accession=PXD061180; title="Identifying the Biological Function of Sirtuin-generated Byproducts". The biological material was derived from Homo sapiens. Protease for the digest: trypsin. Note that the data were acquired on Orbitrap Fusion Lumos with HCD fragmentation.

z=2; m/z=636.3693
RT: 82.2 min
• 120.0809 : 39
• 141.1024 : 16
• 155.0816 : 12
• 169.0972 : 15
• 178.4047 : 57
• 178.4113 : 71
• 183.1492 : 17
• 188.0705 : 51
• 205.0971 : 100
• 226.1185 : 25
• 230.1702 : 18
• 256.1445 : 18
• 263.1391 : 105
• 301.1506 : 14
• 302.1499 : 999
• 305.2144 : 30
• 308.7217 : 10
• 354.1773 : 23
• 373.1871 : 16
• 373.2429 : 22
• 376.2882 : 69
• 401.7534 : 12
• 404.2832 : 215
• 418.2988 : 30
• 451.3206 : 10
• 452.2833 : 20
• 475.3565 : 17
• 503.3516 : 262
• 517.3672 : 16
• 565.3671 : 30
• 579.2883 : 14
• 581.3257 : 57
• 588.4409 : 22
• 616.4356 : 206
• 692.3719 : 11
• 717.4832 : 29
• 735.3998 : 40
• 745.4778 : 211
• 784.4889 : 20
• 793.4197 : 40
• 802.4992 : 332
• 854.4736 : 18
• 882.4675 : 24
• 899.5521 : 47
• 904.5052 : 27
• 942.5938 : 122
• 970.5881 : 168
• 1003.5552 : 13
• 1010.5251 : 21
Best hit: [TMTpro]-VVLEGPAPW (prob. 99%)
Mods: a TMTpro tag on the N-terminus | Elemental formula: C55[13C]7H95N11[15N]2O15 | Precursor mass error: -0.4 ppm | Explained intensity: 78% | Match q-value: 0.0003 | Protein's organism: Homo sapiens | Precursor neutral mass: 1270.724 Da | Cleavage: one end was not made by the enzyme
Peak annotations:
PA-CO internal: 141.1024
GP internal: 155.0816
PA internal: 169.0972
y1: 205.0971
GPA internal: 226.1185
y2: 302.1499
cleaved tag: 305.2144
y3: 373.1871
a1: 376.2882
b1: 404.2832
a2: 475.3565
b2: 503.3516
a3: 588.4409
b3: 616.4356
a4: 717.4832
b4: 745.4778
b5-H2O: 784.4889
b5: 802.4992
b6: 899.5521
a7: 942.5938
b7: 970.5881